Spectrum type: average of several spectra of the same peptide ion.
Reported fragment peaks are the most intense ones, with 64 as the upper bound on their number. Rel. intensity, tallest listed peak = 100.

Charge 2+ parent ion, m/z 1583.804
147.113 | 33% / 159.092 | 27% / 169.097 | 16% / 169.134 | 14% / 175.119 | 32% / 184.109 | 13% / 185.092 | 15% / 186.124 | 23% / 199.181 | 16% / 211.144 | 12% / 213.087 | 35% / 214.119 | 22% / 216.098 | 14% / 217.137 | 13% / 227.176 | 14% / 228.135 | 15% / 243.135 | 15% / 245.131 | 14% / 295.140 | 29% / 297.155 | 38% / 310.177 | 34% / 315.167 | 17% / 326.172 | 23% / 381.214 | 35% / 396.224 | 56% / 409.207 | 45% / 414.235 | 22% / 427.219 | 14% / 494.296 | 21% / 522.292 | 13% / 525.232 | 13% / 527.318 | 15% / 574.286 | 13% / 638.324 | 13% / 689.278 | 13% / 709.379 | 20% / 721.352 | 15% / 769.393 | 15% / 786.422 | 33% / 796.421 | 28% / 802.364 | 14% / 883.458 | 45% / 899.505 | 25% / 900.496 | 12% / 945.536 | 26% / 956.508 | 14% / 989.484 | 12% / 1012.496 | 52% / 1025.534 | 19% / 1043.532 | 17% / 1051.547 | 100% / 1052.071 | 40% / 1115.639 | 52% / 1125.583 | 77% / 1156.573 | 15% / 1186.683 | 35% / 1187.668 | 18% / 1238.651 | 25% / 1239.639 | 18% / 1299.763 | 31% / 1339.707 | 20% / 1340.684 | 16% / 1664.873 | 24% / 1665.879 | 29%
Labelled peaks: 147.113 y1 | 310.177 y2 | 381.214 y3 | 494.296 y4 | 709.379 y6 | 796.421 y7 | 883.458 y8 | 1012.496 y9 | 1125.583 y10 | 1238.651 y11 | 1339.707 y12 | 1664.873 y15 | 214.119 b2 | 315.167 b3 | 414.235 b4 | 527.318 b5 | 786.422 b7 | 899.505 b8 | 297.155 b3-H2O | 396.224 b4-H2O | 769.393 b7-NH3 | 1025.534 b10-H2O | 186.124 a2 | 185.092 int PS | 199.181 int II-CO | 213.087 int PD | 216.098 int SQ | 217.137 int ML-CO | 227.176 int II | 243.135 int IE | 245.131 int ML | 326.172 int PDL | 427.219 int PDLT | 525.232 int PSQPD | 638.324 int PSQPDL | 900.496 b8 isotope | 1239.639 y11 isotope | 1665.879 y15 isotope
Candidate: NVTVIQMLGSM(+15.99)PSQPDLTIIESSSQIAYK, 85%; NVTVIQMLGSMP(+15.99)SQPDLTIIESSSQIAYK, 10%
The site of the modification is ambiguous.
Chemical formula: C137H228N34O47S2
Theoretical neutral mass: 3165.5938 Da
Share of listed intensity explained: 60%
Bond coverage: 18 of 28
Protein: Uncharacterized transcriptional regulator YjhU (yjhU, P39356)
Order taken from the database: N1-V2, Q6-M7, G9-Q14, P15-L17, S24-Q25

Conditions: Sample species: Escherichia coli. The method of fragmentation was HCD.